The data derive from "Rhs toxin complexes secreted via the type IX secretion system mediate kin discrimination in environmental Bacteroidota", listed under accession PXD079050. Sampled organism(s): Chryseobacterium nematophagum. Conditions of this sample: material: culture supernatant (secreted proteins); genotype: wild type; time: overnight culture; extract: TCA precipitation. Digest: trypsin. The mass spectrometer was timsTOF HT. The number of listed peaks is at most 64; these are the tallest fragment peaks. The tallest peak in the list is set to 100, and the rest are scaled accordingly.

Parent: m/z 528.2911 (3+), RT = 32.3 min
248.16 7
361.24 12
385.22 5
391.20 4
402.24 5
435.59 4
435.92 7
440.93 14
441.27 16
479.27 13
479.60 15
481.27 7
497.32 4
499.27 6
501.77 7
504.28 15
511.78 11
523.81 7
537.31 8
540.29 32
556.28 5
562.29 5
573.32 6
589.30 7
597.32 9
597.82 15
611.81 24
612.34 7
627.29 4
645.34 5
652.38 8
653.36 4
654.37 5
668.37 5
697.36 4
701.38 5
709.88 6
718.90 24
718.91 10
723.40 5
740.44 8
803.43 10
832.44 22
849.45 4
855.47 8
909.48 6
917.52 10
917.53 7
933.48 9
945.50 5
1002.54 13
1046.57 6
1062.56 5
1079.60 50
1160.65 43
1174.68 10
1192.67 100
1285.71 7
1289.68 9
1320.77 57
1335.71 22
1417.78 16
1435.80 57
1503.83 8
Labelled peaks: 248.16 [y2] | 361.24 [y3] | 391.20 [b3] | 440.93 [y12+++] | 479.27 [y13+++] | 501.77 [b9++] | 504.28 [b4] | 511.78 [y9++] | 540.29 [y10++] | 611.81 [b11++] | 652.38 [y12-NH3++] | 709.88 [b13-H2O++] | 909.48 [y8] | 1002.54 [b9] | 1062.56 [y10-NH3] | 1079.60 [y10] | 1192.67 [y11] | 1320.77 [y12] | 1335.71 [b12] | 1417.78 [y13-H2O] | 1435.80 [y13]
Match: FDKLGLGRDGYLTK
P(correct): 0.99
Modifications: none; Chemical formula: C72H115N19O21; Explained intensity: 56%; Neutral mass: 1581.851 Da; Order taken from the database: G7-D9, G10-Y11, T13-K14